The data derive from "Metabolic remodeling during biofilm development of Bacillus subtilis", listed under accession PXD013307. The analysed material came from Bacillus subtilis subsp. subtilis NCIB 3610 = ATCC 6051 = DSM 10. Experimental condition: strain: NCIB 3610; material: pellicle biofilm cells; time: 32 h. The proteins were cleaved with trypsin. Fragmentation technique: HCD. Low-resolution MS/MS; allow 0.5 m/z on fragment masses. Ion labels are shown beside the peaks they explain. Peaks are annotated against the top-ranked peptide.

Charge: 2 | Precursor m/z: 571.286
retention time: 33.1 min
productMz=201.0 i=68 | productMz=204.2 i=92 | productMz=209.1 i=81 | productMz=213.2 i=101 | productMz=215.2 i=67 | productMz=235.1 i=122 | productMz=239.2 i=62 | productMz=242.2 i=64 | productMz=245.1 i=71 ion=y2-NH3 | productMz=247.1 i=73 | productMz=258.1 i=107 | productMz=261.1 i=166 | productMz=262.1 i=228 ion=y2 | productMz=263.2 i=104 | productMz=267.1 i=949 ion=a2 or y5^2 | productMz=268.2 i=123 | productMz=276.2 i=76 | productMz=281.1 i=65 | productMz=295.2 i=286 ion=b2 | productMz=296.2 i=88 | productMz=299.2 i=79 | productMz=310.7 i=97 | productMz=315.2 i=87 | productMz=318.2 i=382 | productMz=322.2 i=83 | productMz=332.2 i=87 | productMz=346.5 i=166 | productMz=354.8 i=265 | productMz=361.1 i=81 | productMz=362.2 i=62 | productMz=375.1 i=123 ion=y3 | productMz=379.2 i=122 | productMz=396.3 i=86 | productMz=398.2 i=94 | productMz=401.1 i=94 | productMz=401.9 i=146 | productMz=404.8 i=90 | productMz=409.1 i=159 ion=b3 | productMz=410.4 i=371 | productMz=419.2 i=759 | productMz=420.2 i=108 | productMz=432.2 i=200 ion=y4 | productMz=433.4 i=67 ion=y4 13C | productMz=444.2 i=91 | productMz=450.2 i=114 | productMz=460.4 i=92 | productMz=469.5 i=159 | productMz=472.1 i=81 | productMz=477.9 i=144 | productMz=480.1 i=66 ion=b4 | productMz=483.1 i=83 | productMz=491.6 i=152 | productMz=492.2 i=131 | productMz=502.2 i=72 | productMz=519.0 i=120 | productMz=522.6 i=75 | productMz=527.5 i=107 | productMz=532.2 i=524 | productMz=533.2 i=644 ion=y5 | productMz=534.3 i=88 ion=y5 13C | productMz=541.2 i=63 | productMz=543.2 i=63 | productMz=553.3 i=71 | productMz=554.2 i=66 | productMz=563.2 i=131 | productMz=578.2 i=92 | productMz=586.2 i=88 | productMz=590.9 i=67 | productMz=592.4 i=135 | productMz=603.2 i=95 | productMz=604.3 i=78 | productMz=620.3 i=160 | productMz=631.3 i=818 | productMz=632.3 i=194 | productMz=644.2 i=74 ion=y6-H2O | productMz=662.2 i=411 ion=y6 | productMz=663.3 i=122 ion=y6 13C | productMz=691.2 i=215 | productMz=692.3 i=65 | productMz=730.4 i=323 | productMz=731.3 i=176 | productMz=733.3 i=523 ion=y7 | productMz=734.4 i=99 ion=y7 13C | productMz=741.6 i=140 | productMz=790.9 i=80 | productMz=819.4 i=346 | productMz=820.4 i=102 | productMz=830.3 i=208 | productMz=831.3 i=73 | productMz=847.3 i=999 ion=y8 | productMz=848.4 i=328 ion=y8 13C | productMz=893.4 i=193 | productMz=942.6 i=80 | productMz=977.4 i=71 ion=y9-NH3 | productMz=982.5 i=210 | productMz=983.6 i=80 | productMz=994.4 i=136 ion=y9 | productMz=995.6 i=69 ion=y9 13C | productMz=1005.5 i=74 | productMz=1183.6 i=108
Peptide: FFNAETGISR
ID confidence: 99%
Monoisotopic mass: 1140.5564 Da
Bond coverage: 8 of 9
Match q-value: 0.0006
Protein: Uncharacterized carboxylesterase nap (nap, P96688)
Position in protein: 291-300
Observed mass: 1140.557 Da
Residues the ladder does not order: S9-R10